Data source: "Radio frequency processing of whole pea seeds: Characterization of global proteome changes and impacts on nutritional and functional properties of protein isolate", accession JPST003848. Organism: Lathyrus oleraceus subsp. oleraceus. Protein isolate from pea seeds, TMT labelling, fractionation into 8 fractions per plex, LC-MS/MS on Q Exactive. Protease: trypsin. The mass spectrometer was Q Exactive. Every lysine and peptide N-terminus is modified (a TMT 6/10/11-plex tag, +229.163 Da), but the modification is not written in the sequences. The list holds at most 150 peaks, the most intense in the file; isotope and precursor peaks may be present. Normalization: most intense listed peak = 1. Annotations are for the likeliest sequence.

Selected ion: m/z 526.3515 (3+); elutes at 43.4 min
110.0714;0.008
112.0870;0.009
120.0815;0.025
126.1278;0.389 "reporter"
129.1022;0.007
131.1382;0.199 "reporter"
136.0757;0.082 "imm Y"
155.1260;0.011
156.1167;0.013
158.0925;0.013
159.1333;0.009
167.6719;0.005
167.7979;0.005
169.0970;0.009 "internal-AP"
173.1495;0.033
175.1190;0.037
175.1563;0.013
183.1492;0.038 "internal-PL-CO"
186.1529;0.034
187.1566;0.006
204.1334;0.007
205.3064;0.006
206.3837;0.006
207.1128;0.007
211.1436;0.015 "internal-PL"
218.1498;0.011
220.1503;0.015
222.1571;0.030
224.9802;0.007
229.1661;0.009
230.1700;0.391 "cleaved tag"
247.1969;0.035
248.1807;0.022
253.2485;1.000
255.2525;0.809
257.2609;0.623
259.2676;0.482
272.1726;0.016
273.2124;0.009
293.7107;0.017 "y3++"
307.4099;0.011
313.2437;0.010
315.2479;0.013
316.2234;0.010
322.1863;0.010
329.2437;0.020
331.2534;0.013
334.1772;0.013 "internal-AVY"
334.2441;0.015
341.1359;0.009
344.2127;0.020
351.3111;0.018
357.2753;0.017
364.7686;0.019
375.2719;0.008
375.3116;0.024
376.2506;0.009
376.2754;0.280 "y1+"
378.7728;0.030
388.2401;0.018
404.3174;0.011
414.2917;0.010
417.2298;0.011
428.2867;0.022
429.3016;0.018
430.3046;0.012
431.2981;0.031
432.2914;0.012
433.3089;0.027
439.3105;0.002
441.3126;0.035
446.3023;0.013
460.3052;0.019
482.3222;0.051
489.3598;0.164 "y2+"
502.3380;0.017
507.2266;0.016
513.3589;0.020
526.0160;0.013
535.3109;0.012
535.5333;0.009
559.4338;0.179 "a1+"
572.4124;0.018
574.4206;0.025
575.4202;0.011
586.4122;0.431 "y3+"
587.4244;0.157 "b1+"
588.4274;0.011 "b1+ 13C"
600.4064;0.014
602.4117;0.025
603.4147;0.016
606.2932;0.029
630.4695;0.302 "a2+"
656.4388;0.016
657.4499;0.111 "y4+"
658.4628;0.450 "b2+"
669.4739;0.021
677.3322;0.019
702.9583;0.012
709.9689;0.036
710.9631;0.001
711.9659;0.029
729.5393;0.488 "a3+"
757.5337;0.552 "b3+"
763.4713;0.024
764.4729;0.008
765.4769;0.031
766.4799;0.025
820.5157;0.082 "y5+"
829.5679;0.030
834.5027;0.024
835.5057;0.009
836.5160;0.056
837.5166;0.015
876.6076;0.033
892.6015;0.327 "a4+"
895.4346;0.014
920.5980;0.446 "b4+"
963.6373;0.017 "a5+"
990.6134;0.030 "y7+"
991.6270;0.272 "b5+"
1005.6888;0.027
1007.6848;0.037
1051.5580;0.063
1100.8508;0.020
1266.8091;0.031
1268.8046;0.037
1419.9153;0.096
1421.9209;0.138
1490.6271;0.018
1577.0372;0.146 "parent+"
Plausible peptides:
* KAVYAPLK	99%
Elemental formula: C67[13C]12H132N13[15N]3O16 | Precursor error: +0.4 ppm | Share of listed intensity explained: 53% | Backbone bonds with an ion: 7 of 7 | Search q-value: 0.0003 | From protein: protein disulfide-isomerase (KIW84_020884, A0A9D4Y8K6) | Organism: Pisum sativum | Observed mass: 1576.033 Da | Residues whose order the peaks leave open: none